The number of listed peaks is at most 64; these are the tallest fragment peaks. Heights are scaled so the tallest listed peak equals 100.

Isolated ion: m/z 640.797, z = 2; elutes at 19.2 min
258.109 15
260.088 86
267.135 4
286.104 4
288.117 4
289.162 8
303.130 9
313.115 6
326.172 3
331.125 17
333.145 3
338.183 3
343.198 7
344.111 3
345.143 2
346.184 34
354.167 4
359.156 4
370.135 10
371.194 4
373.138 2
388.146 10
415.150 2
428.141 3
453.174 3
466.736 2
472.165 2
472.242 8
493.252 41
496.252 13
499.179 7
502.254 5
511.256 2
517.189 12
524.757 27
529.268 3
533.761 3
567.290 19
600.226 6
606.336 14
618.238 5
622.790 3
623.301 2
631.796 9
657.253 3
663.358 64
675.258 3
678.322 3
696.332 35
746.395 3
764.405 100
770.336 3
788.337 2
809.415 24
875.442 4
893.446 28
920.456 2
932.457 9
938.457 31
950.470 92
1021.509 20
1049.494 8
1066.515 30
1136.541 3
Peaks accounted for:
258.109 int AGE
260.088 b(3)
288.117 int GET
289.162 y(3)
303.130 a(4)
313.115 b(4)-H2O
331.125 b(4)
345.143 int GETG
346.184 y(4)
359.156 int AGET
370.135 b(5)-H2O
373.138 int DAGE
388.146 b(5)
466.736 y(10)-H2O^2
493.252 y(5)
499.179 b(6)-H2O
502.254 y(11)-H2O^2
511.256 y(11)^2
517.189 b(6)
600.226 b(7)-H2O
606.336 y(6)
618.238 b(7)
631.796 p-H2O^2
657.253 b(8)-H2O
663.358 y(7)
675.258 b(8)
746.395 y(8)-H2O
764.405 y(8)
770.336 b(9)-H2O
788.337 b(9)
875.442 y(9)-H2O
893.446 y(9)
932.457 y(10)-H2O
950.470 y(10)
1021.509 y(11)
1136.541 y(12)
Rank 1: SGDAGETGLFGGGR
Confidence in the match: 99%
Mods: none
Molecular formula: C52H81N17O21
Calculated monoisotopic mass: 1279.5793 Da
Protein's organism: Myxococcus xanthus
Observed mass: 1279.579 Da
Order not fixed by the main ion series: S1-G2, G12-R14
Another precursor seems to contribute: TLQEIEAGTYR/2 at m/z 640.83, with y(2) 338.183, b(3) 343.198, b(4) 472.242, y(4) 496.252, y(5) 567.290, y(6) 696.332, y(7) 809.415, y(8) 938.457, y(9) 1066.515

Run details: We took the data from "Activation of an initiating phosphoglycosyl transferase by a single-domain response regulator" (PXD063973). Derived from Myxococcus xanthus DK 1622. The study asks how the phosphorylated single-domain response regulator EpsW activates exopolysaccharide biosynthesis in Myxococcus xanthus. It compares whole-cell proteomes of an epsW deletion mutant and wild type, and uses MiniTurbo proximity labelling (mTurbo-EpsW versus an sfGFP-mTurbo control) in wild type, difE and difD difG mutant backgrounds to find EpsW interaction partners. Recorded for this sample: strain: DK1622 background; material: cells. The protein sample was treated with trypsin for digestion. The fragmentation method was HCD, and the measurements were made on Orbitrap Exploris 480.